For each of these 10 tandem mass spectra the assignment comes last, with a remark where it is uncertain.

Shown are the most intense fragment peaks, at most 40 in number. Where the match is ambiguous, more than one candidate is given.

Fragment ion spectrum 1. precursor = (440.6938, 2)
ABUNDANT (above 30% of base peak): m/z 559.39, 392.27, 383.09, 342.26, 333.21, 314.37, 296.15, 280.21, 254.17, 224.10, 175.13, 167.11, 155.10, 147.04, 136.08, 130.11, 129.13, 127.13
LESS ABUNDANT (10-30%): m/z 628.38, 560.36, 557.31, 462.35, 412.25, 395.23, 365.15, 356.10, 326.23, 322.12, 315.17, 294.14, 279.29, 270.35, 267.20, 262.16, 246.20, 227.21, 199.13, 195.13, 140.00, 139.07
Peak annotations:
* 147.04 = y(1)
* 129.13 = y(1)-18
* 559.39 = y(5)
* 155.10 = b(2)
* 333.21 = y(3)
* 127.13 = a(2)
* 280.21 = y(5)(2+)
* 224.10 = b(3)-98
* 628.38 = y(6)-98
* 412.25 = y(7)(2+)
* 560.36 = y(5) 13C
* 462.35 = y(4)
* 322.12 = b(3)
* 246.20 = y(2)
* 294.14 = a(3)
Hits:
* GPS[Phospho]PESVK: 0.99
Elemental formula: C34H58N9O16P
Backbone bonds with an ion: 7 of 7
Taxon: Mus musculus
Observed mass: 879.373 Da

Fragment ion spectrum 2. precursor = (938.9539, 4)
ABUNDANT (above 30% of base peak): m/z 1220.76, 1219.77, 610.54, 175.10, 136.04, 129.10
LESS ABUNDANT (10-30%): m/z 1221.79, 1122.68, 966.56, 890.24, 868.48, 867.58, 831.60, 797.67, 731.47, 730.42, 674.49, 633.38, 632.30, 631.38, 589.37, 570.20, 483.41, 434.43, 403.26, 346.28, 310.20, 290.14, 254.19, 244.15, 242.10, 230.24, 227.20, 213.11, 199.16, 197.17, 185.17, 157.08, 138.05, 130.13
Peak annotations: nothing assigned
Hits: not identified
Observed mass: 3751.786 Da

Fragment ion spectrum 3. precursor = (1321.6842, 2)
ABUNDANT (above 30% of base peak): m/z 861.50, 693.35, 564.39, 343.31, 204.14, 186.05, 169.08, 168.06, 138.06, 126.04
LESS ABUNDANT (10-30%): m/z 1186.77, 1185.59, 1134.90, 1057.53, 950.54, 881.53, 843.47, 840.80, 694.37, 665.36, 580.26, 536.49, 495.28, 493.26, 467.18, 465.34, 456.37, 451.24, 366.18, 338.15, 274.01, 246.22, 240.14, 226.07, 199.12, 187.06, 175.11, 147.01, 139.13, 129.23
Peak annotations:
* 693.35 = b(6)
* 343.31 = y(3)
* 564.39 = b(5)
* 861.50 = b(8)
* 493.26 = b(4)
* 465.34 = a(4)
* 147.01 = y(1)
* 694.37 = b(6) 13C
* 1185.59 = b(11)
* 881.53 = y(8)
* 338.15 = b(3)-18
* 246.22 = y(2)
* 665.36 = a(6)
* 456.37 = y(4)
* 1057.53 = b(10)
* 1186.77 = b(11) 13C
* 843.47 = b(8)-18
* 199.12 = a(2)
* 950.54 = y(9)-98
Hits:
* LLEHAEPAPVQPQPSS[Phospho]PQTVLPVK: 0.60
* LLEHAEPAPVQPQPS[Phospho]SPQTVLPVK: 0.30
* LLEHAEPAPVQPQPSSPQT[Phospho]VLPVK: 0.10
Same sequence; the site is what is uncertain.
Taxon: Mus musculus
Observed mass: 2641.354 Da

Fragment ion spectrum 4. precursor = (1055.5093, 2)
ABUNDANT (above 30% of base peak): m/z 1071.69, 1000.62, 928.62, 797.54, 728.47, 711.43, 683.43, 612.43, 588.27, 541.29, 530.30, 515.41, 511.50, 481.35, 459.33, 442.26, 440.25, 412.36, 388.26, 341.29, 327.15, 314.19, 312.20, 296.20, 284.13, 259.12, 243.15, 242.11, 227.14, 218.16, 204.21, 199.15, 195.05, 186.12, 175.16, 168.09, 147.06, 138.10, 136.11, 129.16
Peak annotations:
* 242.11 = b(3)
* 728.47 = y(8)
* 459.33 = y(5)
* 218.16 = y(2)
* 388.26 = y(4)
* 797.54 = y(9)-98
* 442.26 = b(5)
* 147.06 = y(1)
* 530.30 = y(6)
* 129.16 = b(2)
Hits:
* GAILSEEELAAMS[Phospho]PTAAAVAK: 0.98
Elemental formula: C87H149N22O34PS
Backbone bonds with an ion: 9 of 20
Taxon: Mus musculus
Observed mass: 2109.004 Da

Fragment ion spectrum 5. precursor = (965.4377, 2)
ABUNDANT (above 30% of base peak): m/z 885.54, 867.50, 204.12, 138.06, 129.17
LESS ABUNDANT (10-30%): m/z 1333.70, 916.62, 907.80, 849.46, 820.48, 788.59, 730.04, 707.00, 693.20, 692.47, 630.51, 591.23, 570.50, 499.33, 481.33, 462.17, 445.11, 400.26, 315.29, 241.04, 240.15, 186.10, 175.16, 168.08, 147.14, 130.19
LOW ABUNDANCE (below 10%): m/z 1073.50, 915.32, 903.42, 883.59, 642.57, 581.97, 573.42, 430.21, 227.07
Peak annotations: nothing assigned
Hits: none found
Observed mass: 1928.861 Da

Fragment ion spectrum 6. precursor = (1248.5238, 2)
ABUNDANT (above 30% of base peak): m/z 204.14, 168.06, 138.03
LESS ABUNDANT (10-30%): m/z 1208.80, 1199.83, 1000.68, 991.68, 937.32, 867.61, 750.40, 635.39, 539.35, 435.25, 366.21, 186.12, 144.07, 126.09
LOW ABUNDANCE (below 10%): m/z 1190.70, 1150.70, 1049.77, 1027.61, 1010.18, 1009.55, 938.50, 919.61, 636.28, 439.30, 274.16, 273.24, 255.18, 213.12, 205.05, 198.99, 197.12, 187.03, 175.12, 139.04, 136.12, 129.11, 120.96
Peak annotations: nothing assigned
Hits: unassigned
Observed mass: 2495.033 Da

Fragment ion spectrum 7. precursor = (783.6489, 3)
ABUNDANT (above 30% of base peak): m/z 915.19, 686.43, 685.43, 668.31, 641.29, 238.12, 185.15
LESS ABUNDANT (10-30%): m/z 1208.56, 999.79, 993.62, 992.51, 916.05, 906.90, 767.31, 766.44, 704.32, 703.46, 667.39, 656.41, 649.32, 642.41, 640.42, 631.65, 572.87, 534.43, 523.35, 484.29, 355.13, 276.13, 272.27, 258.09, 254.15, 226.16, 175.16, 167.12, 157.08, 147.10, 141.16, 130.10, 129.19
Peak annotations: nothing assigned
Hits: no peptide assigned
Observed mass: 2347.925 Da

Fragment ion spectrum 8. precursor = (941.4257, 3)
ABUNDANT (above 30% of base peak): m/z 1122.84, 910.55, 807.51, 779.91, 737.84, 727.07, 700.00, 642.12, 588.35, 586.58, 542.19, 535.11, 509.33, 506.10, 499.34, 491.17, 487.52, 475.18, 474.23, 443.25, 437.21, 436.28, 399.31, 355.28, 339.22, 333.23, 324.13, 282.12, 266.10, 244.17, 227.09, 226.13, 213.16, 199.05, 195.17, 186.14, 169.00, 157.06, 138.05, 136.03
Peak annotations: nothing assigned
Hits: no confident match
Observed mass: 2821.255 Da

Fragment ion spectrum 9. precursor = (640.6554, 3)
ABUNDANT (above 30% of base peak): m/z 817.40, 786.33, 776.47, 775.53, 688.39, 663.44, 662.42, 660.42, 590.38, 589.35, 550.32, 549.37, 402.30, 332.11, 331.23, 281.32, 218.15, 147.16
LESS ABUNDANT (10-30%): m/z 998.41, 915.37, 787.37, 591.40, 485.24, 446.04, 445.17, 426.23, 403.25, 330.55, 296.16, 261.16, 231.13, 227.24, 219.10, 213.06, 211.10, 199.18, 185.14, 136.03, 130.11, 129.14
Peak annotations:
* 589.35 = b(5)-98
* 549.37 = y(5)
* 662.42 = y(6)
* 786.33 = b(6)
* 218.15 = y(2)
* 331.23 = y(3)
* 775.53 = y(7)
* 688.39 = b(6)-98
* 402.30 = y(4)
* 663.44 = y(6) 13C
* 147.16 = y(1)
* 590.38 = b(5)-98 13C
* 550.32 = y(5) 13C
* 817.40 = b(7)-98
* 426.23 = b(4)-98
* 136.03 = immonium Y
* 211.10 = b(2)-17
* 915.37 = b(7)
* 130.11 = y(1)-17
* 998.41 = b(8)-18
* 129.14 = y(1)-18
* 787.37 = b(6) 13C
Hits:
* ARES[Phospho]YVETELIFALAK: 0.99
Elemental formula: C84H135N20O29P
Backbone bonds with an ion: 9 of 15
Taxon: Mus musculus
Observed mass: 1918.944 Da

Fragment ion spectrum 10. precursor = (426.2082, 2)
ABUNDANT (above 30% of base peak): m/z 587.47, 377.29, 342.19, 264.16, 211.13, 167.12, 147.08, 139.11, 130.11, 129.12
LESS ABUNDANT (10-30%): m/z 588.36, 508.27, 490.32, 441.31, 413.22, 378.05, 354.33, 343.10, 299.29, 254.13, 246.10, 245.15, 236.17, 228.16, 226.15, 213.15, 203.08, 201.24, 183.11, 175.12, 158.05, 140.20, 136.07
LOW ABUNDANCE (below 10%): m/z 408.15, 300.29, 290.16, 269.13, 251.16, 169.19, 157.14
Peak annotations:
* 587.47 = y(5)
* 264.16 = b(3)-98
* 129.12 = y(1)-18
* 167.12 = b(2)-98
* 147.08 = y(1)
* 246.10 = y(2)
* 490.32 = y(4)
* 588.36 = y(5) 13C
* 228.16 = y(2)-18
* 508.27 = b(5)-98
Hits:
* S[Phospho]PPLMVK: 0.99
Elemental formula: C35H63N8O12PS
Backbone bonds with an ion: 4 of 6
Taxon: Mus musculus
Observed mass: 850.402 Da

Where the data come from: The material is from Mus musculus. Instrument = Orbitrap Fusion Lumos. Fragment tolerance: 0.5 m/z.